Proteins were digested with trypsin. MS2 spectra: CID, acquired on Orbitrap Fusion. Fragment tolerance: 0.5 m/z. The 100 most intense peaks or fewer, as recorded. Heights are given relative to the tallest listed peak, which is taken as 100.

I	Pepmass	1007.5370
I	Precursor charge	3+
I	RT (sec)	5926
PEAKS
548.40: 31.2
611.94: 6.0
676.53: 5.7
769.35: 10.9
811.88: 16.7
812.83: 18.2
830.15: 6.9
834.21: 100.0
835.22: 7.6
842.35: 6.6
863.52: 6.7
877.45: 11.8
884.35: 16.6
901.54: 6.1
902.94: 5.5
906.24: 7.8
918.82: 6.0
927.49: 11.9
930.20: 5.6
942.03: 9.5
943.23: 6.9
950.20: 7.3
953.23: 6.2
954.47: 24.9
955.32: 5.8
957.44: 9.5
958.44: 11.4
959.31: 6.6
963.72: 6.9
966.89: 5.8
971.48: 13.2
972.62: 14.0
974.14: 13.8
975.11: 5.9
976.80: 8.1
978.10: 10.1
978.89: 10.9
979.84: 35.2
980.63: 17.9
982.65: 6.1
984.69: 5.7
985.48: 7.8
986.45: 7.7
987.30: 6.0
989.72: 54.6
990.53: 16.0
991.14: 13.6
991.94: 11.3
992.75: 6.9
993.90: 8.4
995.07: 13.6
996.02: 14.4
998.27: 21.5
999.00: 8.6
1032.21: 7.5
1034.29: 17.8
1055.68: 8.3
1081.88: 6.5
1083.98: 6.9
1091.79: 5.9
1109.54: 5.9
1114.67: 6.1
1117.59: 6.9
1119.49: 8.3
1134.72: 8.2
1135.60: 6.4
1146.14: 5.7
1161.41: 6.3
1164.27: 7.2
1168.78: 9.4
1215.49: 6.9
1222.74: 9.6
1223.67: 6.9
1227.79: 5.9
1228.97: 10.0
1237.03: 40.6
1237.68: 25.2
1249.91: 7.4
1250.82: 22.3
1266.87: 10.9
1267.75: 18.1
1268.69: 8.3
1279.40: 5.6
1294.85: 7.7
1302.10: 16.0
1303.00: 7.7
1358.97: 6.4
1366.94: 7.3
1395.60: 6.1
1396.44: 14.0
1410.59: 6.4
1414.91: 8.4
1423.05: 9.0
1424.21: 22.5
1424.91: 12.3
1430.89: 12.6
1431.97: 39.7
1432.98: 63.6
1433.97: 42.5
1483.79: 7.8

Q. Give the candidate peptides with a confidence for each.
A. (tmtpro)-LC(cam)SSSDTLVSEGEENQK(tmtpro)PK(tmtpro), 99%

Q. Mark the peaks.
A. y2 = 548.40, y5 = 1222.74, y9²⁺ = 834.21, y10²⁺ = 877.45, y11²⁺ = 927.49, y13²⁺ = 1034.29, y18²⁺ = 1302.10, b6 = 954.47, b7 = 1055.68, b8 = 1168.78, b9 = 1267.75, b11 = 1483.79, b17²⁺ = 1237.03, b6 M+1 = 955.32, y5 M+1 = 1223.67, b9 M+1 = 1268.69

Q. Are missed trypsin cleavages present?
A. No missed cleavages.

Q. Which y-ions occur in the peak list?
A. y2, y5, y9, y10, y11, y13 and y18.